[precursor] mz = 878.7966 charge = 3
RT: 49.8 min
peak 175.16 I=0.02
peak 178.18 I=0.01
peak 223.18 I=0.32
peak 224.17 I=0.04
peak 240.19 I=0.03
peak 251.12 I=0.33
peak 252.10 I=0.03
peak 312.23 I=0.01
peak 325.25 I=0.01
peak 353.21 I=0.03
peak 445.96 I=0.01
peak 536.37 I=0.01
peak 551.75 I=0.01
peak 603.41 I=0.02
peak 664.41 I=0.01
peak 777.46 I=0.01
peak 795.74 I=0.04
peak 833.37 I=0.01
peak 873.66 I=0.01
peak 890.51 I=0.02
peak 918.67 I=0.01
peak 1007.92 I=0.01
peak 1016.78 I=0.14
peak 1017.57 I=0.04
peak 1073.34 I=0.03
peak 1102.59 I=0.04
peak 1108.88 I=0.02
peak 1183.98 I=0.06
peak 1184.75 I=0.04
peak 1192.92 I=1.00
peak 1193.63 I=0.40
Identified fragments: 175.16 is y1, 223.18 is a2, 251.12 is b2, 312.23 is y2, 603.41 is b6, 777.46 is y6, 890.51 is y7, 1016.78 is y19^2+, 1073.34 is y20^2+, 1102.59 is y9, 1192.92 is y23^2+
Proposed sequence: HIPAALPVSGTLSSSNPDLLQSHHR (confident, 99%)
PTMs: none
Formula: C114H184N36O36
Error: +0.2 ppm
Share of listed intensity explained: 70%
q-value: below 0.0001
Source protein: Rap guanine nucleotide exchange factor 2 (Rapgef2, Q8CHG7)

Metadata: The sample was obtained from Mus musculus. Recorded for this sample: strain: Swiss; material: brain synaptic membrane fraction; time: postnatal day 15. The digest was prepared with trypsin. The instrument was Orbitrap Fusion, and the fragmentation method was HCD. The fragment scans are low resolution (about ±0.5 m/z).